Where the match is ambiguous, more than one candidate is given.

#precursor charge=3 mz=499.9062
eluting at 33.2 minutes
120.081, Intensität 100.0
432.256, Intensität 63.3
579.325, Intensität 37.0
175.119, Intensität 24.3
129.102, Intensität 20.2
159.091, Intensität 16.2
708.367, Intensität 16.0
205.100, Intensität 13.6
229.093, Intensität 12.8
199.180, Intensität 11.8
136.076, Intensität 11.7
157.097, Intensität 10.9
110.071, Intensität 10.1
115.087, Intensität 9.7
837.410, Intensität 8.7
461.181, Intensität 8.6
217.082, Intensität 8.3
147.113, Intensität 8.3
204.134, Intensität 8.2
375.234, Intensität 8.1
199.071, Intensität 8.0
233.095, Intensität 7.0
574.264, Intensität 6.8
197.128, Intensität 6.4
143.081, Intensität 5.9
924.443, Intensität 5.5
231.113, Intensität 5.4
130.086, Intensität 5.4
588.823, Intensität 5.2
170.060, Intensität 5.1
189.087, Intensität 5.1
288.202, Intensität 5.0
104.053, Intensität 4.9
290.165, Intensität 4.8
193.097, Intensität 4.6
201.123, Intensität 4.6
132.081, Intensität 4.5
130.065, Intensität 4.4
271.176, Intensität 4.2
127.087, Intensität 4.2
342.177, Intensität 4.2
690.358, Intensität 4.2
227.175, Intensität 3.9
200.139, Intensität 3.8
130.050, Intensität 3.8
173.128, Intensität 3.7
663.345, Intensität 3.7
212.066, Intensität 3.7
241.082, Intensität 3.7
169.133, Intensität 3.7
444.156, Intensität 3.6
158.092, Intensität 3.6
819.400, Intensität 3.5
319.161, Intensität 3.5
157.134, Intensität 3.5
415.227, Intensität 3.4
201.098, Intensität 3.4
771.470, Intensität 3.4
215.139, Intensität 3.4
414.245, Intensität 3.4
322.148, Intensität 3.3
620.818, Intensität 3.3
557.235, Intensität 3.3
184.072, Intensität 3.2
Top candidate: TMNNLSEEFGSIR
Confidence in the match: 0.99
Other candidates: n/a
Modifications: none; Intensity explained: 65%; Bonds covered: 10 of 12; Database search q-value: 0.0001; Residues the ladder does not order: T1-M2
Peak labels: 120.081 (imm F) | 432.256 (y4) | 579.325 (y5) | 175.119 (y1) | 708.367 (y6) | 205.100 (a2) | 229.093 (internal-NN) | 837.410 (y7) | 461.181 (b4) | 217.082 (internal-SE) | 375.234 (y3) | 199.071 (internal-SE-H2O) | 233.095 (b2) | 574.264 (b5) | 924.443 (y8) | 189.087 (internal-SE-CO) | 288.202 (y2) | 104.053 (imm M) | 290.165 (y5 2+) | 201.123 (internal-LS) | 271.176 (y2-NH3) | 342.177 (internal-NNL) | 690.358 (y6-H2O) | 173.128 (internal-LS-CO) | 444.156 (b4-NH3) | 158.092 (y1-NH3) | 819.400 (y7-H2O) | 415.227 (y4-NH3) | 201.098 (internal-NN-CO) | 414.245 (y4-H2O) | 557.235 (b5-NH3)

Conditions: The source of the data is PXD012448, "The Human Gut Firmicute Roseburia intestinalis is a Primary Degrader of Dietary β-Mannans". The analysed material came from Roseburia intestinalis L1-82. Sample details: strain: L1-82; genome: PRJNA30005; medium: YCFA with 0.5% glucose; time: mid-exponential phase. The digesting enzyme was trypsin. Acquisition details: instrument Q Exactive, fragmentation HCD.